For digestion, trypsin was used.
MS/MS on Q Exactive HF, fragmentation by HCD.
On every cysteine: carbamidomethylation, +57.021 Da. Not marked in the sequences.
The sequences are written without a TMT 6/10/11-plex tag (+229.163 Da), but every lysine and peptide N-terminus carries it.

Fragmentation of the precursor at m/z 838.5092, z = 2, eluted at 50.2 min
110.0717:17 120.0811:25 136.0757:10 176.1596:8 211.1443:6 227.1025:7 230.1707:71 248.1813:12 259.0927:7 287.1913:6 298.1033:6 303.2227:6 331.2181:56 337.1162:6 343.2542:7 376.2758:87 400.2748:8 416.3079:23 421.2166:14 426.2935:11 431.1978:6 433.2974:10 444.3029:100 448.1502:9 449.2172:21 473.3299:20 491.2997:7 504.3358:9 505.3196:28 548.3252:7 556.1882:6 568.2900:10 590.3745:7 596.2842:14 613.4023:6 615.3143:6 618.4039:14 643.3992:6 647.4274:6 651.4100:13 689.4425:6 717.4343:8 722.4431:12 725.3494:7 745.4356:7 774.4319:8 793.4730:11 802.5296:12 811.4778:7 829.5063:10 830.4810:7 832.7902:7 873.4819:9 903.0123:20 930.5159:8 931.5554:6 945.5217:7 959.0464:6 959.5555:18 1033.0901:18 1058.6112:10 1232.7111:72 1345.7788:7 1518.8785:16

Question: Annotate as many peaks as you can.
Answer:
y1	376.2758
y2	505.3196
y3	618.4039
y5	802.5296
y9	1232.7111
b1	331.2181
b2	444.3029
b7	945.5217
b8	1058.6112
b2-H2O	426.2935
a1	303.2227
a2	416.3079
prec-H2O^2	829.5063
internal IP	211.1443
internal PGFEAL	615.3143
F immonium	120.0811
intact tag	230.1707

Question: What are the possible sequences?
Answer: TIPGFEALIEK
ID confidence: almost certain, 99%

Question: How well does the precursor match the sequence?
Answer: The calculated m/z comes out at 838.5054, for an error of +4.6 ppm.

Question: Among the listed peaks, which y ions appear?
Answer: y1, y2, y3, y5 and y9.